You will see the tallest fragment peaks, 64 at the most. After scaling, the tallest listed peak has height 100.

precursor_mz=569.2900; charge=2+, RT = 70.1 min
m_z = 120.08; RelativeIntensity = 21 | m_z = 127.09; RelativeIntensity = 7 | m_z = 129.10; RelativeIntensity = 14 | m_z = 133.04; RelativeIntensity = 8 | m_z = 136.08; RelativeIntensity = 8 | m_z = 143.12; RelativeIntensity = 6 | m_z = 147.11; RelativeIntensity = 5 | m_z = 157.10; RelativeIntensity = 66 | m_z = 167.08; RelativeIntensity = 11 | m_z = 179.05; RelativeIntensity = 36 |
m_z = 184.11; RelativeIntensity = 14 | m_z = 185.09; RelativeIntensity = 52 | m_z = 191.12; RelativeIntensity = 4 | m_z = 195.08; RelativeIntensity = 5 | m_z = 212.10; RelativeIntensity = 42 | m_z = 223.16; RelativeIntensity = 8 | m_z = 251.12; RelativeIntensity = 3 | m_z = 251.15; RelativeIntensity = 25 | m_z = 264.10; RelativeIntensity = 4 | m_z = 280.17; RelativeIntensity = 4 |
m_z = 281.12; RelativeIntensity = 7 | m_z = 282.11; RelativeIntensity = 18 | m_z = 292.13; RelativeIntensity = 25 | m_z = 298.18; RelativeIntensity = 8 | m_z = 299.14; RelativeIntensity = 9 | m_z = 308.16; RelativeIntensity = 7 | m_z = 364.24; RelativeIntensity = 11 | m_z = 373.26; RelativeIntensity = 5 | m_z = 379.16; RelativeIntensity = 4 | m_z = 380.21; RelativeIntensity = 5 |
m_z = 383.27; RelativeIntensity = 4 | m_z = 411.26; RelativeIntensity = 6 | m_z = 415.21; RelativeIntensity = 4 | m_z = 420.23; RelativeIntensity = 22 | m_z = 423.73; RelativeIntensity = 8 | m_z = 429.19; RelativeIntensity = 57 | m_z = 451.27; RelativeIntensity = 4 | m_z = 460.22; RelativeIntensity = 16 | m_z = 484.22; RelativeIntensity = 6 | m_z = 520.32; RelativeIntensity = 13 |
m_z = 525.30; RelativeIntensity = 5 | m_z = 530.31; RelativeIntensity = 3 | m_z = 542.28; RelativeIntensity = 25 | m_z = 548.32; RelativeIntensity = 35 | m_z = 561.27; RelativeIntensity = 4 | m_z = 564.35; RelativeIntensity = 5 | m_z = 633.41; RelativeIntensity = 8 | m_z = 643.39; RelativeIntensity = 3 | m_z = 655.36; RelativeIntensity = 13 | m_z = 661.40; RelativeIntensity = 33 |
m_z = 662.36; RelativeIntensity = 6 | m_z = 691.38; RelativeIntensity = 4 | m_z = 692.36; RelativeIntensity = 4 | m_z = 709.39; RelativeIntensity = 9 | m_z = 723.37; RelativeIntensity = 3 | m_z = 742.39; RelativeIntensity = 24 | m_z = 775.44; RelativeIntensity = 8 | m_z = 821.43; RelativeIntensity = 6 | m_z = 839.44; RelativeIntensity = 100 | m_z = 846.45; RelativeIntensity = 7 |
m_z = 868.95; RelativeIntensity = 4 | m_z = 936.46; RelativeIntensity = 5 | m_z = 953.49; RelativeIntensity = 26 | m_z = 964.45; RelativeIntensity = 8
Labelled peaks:
  133.04 C(cam) immonium
  157.10 a2
  167.08 b2-18
  179.05 y1
  184.11 PN-28 internal
  185.09 b2
  212.10 PN internal
  223.16 LH-28 internal
  251.15 LH internal
  280.17 PSL-18 internal
  281.12 b3-18
  282.11 b3-17
  292.13 y2
  298.18 PSL internal
  299.14 b3
  364.24 LLH internal
  379.16 b4-17
  411.26 PSLL internal
  415.21 b8-17(2+)
  420.23 y7(2+)
  423.73 b8(2+)
  429.19 y3
  451.27 SLLH internal
  542.28 y4
  548.32 PSLLH internal
  655.36 y5
  661.40 PSLLHL internal
  691.38 b7-18
  692.36 b7-17
  709.39 b7
  742.39 y6
  821.43 y7-18
  839.44 y7
  846.45 b8
  936.46 y8-17
  953.49 y8
Proposed peptide: SPNPSLLHLC[Carbamidomethyl]
Reliability: almost certain, 99%
Runners-up: none found
Modifications: carbamidomethylation on C10; Elemental formula: C49H80N14O15S; Calculated monoisotopic mass: 1136.5648 Da; Explained intensity: 79%; Cleavages seen: 8 of 9; Observed mass: 1136.565 Da; Order not shown by the fragments: S1-P2

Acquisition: Digestion protease: trypsin. Fragmentation was carried out by HCD, with Orbitrap Exploris 480 as the instrument.